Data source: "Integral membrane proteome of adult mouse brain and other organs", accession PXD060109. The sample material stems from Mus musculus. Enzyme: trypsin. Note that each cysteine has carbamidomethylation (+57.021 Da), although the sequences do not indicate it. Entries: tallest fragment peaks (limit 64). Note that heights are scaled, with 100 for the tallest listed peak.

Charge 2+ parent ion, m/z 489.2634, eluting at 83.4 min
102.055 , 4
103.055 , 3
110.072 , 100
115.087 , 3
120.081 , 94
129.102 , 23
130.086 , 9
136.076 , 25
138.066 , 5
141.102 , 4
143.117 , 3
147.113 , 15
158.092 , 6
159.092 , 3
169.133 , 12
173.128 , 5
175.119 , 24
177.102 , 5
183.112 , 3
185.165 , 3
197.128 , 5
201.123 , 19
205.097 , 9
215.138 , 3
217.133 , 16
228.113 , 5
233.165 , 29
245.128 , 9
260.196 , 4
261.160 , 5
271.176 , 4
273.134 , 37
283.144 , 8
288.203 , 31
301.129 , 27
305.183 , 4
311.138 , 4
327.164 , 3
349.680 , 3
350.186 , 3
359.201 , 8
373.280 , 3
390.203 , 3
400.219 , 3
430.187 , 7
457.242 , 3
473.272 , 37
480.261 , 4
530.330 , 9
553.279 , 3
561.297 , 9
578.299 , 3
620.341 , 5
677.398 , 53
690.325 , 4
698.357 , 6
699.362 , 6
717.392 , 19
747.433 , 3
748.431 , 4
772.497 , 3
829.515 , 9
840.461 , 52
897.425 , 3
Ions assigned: 175.119 y1+ | 288.203 y2+ | 530.330 y4+ | 677.398 y5+ | 840.461 y6+ | 301.129 b2+ | 690.325 b5+ | 158.092 y1-NH3+ | 271.176 y2-NH3+ | 400.219 y3-NH3+ | 430.187 b3-H2O+ | 273.134 a2+ | 480.261 prec-H2O++ | 233.165 int(FL-CO) | 261.160 int(FL) | 283.144 int(YF-CO) | 311.138 int(YF) | 390.203 int(FLE) | 102.055 immonium E | 110.072 immonium H | 120.081 immonium F | 136.076 immonium Y
Proposed sequence: HYFLELR [99%]
Modified residues: none
Chemical formula: C47H68N12O11
Calculated mass: 976.5131 Da
Mass error: -0.8 ppm
Cleavages seen: 5 of 6
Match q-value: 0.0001
Protein's organism: Mus musculus
Observed mass: 976.512 Da
Residues the ladder does not order: L4-E5
Another precursor seems to contribute: FGATNIILK, 2+, precursor 488.79. Ions: 147.113 y1+ | 205.097 b2+ | 260.196 y2+ | 373.280 y3+ | 717.392 b7+ | 772.497 y7+ | 829.515 y8+